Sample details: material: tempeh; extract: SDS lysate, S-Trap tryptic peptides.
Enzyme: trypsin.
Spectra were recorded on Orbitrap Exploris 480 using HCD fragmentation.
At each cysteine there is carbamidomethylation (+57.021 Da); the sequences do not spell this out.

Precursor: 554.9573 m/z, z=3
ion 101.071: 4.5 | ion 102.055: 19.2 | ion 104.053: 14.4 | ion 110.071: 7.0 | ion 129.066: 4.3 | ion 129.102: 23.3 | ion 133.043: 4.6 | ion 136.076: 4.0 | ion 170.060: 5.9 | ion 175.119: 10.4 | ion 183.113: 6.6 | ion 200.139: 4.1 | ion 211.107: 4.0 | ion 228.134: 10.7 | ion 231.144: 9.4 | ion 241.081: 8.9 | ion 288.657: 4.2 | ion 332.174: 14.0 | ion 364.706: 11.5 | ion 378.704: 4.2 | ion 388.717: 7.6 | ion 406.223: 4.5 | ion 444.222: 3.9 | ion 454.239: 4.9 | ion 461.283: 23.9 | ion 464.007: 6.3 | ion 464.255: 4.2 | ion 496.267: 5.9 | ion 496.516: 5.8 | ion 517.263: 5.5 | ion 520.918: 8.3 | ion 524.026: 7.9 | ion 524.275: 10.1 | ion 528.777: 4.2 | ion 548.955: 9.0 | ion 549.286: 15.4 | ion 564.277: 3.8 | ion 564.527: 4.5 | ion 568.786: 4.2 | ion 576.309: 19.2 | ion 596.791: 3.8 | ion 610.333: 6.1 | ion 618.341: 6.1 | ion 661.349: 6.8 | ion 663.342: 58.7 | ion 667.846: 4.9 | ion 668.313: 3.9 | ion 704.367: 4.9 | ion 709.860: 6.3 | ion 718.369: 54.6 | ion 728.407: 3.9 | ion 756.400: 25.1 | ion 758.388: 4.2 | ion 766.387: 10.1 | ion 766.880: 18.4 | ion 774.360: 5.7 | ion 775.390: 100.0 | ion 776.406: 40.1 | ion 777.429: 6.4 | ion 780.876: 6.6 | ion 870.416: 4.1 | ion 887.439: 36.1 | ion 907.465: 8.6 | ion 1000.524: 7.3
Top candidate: INTDRGVMLSDGKTR
How sure: firm
Mods: none; Mass error: -1.1 ppm; Intensity explained: 66%; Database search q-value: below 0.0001
Peak assignments: imm M (104.053); y1 (175.119); a2 (200.139); b2-NH3 (211.107); b2 (228.134); y4^2 (231.144); y5^2 (288.657); y6^2 (332.174); b7^2 (378.704); y7^2 (388.717); b8^2 (444.222); y8^2 (454.239); y4 (461.283); y14^3 (517.263); precursor-H2O^3 (548.955); precursor-NH3^3 (549.286); y5 (576.309); y11^2 (610.333); y6 (663.342); y12^2 (667.846); y13-NH3^2 (709.860); y13^2 (718.369); a7 (728.407); b7 (756.400); y14-H2O^2 (766.387); y14-NH3^2 (766.880); y14^2 (775.390); b8-NH3 (870.416); b8 (887.439); y8 (907.465); b9 (1000.524)